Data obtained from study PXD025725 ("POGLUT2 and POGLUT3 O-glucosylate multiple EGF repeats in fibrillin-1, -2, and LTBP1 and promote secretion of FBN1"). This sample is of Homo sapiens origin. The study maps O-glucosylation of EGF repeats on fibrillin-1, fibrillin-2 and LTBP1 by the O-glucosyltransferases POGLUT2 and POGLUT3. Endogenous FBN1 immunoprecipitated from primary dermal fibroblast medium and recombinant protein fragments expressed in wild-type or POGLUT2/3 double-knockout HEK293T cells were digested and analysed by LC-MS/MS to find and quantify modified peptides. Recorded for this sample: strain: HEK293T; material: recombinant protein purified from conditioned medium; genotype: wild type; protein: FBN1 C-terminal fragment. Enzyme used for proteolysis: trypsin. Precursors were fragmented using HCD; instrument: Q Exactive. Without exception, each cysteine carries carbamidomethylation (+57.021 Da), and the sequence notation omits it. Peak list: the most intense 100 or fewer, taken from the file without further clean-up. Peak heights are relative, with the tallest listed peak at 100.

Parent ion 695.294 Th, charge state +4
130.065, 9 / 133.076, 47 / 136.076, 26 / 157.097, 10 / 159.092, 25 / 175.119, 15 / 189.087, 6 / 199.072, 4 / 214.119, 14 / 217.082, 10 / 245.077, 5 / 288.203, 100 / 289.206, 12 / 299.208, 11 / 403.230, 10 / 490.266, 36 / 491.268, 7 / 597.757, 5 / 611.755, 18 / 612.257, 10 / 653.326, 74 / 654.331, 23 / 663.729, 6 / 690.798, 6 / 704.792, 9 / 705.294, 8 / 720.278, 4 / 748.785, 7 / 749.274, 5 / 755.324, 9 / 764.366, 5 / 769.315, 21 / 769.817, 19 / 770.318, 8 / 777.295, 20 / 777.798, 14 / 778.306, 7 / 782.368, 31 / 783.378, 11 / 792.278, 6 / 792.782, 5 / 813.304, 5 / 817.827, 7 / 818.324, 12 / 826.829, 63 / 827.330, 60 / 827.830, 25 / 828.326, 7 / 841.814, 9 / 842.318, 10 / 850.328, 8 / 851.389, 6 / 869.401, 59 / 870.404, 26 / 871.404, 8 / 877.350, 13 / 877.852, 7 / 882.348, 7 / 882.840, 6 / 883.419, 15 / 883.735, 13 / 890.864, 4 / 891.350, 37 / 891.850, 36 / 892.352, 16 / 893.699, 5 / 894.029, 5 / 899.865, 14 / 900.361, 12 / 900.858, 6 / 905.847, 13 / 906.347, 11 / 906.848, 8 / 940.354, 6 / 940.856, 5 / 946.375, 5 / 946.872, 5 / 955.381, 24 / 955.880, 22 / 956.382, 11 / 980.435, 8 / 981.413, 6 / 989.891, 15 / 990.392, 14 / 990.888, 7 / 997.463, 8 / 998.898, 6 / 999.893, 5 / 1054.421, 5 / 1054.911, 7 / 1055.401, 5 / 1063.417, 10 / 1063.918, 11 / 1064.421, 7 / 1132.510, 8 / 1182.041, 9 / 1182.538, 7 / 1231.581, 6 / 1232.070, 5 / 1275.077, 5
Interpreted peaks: 288.203 -> y2, 653.326 -> y5, 869.401 -> y7, 490.266 -> y4, 782.368 -> y6, 136.076 -> imm Y, 870.404 -> y7 iso1, 159.092 -> imm W, 654.331 -> y5 iso1, 175.119 -> y1, 214.119 -> b3, 905.847 -> y14++, 289.206 -> y2 iso1, 906.347 -> y14++ iso1, 783.378 -> y6 iso1, 403.230 -> y3, 217.082 -> SE internal, 157.097 -> b2, 906.848 -> y14++ iso2, 997.463 -> y8, 980.435 -> y8-NH3, 871.404 -> y7 iso2, 491.268 -> y4 iso1, 851.389 -> y7-H2O, 189.087 -> SE-CO internal, 940.354 -> y15-H2O++, 245.077 -> ED internal, 940.856 -> y15-H2O++ iso1, 199.072 -> SE-H2O internal
Ranking:
- VGGLGAQGPSGSSEWEDEQSEYSDIR and a calcium ion in place of two protons (+37.947 Da), position not fixed by the fragments (confidence 0.90)
Observed mass: 2777.147 Da